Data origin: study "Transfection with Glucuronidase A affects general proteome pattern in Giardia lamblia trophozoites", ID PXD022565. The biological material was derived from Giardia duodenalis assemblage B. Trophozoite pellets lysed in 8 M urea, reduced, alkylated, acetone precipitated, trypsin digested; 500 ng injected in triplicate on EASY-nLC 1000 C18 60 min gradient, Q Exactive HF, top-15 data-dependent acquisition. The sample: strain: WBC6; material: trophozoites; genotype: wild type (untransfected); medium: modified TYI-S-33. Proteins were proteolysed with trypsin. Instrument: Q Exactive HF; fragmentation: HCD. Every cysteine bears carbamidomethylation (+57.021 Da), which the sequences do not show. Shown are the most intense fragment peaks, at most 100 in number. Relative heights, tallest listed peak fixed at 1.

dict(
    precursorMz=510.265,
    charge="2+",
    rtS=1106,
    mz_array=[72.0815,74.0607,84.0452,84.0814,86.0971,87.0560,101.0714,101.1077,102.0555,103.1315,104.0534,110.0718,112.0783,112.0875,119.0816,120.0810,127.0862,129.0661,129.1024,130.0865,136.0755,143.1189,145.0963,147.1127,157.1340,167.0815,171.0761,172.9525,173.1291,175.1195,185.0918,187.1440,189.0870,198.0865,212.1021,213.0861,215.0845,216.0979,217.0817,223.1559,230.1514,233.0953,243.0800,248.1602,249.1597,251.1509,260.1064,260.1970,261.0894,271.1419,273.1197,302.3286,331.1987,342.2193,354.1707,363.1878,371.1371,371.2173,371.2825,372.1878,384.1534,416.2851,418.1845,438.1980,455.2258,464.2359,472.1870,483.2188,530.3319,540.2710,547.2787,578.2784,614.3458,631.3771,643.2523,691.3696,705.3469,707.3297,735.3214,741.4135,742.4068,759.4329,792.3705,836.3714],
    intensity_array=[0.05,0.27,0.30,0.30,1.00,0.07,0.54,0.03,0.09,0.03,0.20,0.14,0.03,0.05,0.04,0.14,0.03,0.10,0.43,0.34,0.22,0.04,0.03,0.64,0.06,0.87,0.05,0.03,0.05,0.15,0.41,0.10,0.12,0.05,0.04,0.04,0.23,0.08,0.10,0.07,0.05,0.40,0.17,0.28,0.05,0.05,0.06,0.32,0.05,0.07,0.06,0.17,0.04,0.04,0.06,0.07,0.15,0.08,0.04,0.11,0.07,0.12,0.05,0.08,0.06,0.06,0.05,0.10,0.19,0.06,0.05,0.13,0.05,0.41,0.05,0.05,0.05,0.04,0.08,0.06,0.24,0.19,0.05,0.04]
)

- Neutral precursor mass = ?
  1018.515 Da. Working: subtract the proton mass 1.00728 from the m/z, then multiply by 2.

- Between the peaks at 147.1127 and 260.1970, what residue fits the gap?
  The spacing of 113.0843 matches leucine or isoleucine (L/I), whose residue mass is 113.0841.

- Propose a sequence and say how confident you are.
  1. EMQTNGVIK - 99%

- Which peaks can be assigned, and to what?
  Imm-V 72.0815; Imm-T 74.0607; Imm-E-H2O 84.0452; Imm-K-NH3 84.0814; Imm-L/I 86.0971; Imm-N 87.0560; Imm-Q 101.0714; Imm-K 101.1077; a1 102.0555; Imm-M 104.0534; y1-H2O 129.1024; y1-NH3 130.0865; y1 147.1127; a2 233.0953; b2-H2O 243.0800; y2 260.1970; b2 261.0894; NGV internal 271.1419; TNG internal 273.1197; b3-H2O 371.1371; y7-H2O++ 371.2173; TNGV internal 372.1878; y4 416.2851; b4-H2O 472.1870; y5 530.3319; y6-NH3 614.3458; y6 631.3771; b6-H2O 643.2523; y7-H2O 741.4135; y7-NH3 742.4068; y7 759.4329

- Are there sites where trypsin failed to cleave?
  It has none.

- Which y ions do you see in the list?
  y1, y2, y4, y5, y6 and y7.

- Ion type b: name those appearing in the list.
  b2.

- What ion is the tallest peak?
  mz=86.0971; ion=Imm-L/I; description=the immonium ion of leucine or isoleucine